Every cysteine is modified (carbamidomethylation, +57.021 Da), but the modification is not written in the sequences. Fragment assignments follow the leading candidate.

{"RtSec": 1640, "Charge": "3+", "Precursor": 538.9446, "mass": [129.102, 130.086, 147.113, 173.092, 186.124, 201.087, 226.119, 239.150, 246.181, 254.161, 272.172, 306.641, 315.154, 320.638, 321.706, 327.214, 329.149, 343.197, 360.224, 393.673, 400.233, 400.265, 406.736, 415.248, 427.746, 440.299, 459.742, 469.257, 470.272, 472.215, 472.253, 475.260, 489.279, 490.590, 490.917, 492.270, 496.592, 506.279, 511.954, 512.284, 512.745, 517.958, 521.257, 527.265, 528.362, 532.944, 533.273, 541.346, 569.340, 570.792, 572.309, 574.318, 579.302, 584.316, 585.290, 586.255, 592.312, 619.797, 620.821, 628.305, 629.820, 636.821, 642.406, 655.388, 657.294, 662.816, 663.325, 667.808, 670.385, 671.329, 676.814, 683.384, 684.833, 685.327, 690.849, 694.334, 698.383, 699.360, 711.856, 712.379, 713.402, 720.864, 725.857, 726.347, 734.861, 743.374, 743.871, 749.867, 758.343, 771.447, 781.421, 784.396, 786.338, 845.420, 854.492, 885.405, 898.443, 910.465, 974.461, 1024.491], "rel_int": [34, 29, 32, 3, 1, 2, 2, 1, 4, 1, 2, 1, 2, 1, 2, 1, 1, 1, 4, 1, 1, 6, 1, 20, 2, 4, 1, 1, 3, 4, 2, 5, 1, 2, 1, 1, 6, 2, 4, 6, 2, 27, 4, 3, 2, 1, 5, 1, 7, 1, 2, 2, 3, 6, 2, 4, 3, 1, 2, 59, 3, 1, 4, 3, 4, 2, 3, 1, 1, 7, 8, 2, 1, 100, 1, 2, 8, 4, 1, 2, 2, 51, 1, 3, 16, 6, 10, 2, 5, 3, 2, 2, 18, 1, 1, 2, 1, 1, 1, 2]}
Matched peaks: 129.102 -> y1-H2O | 130.086 -> y1-NH3 | 147.113 -> y1 | 173.092 -> a2 | 201.087 -> b2 | 246.181 -> y2 | 320.638 -> b6-NH3++ | 329.149 -> b6++ | 343.197 -> y3-NH3 | 360.224 -> y3 | 393.673 -> b7++ | 406.736 -> y7-NH3++ | 415.248 -> y7++ | 470.272 -> internal VRVD | 472.215 -> b4 | 472.253 -> y12+++ | 506.279 -> y9-H2O++ | 512.745 -> b9-NH3++ | 521.257 -> b9++ | 532.944 -> precursor-H2O+++ | 533.273 -> precursor-NH3+++ | 570.792 -> b10++ | 572.309 -> y10++ | 574.318 -> y5 | 586.255 -> b5 | 619.797 -> b11-NH3++ | 620.821 -> y11-H2O++ | 628.305 -> b11++ | 629.820 -> y11++ | 657.294 -> b6 | 676.814 -> b12-NH3++ | 685.327 -> b12++ | 699.360 -> y12-NH3++ | 725.857 -> b13-H2O++ | 726.347 -> b13-NH3++ | 734.861 -> b13++ | 758.343 -> a7 | 786.338 -> b7 | 885.405 -> b8
Putative peptide: AERDNAEVRVDNVK
Posterior probability: 99%
Elemental formula: C65H111N23O25
Intensity explained: 62%
Bonds covered: 12 of 13
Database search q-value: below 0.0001
Organism: Trichoplusia ni
Precursor neutral mass: 1613.812 Da

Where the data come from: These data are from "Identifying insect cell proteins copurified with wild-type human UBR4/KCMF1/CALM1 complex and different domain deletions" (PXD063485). The sample originates from Trichoplusia ni. Recorded for this sample: strain: High Five cells; material: purified recombinant human UBR4/KCMF1/CALM1 complex with copurified insect proteins; extract: HisTrap affinity and size-exclusion purification. The peptides come from proteins digested with trypsin. Fragmentation was carried out by HCD, with Orbitrap Exploris 480 as the instrument.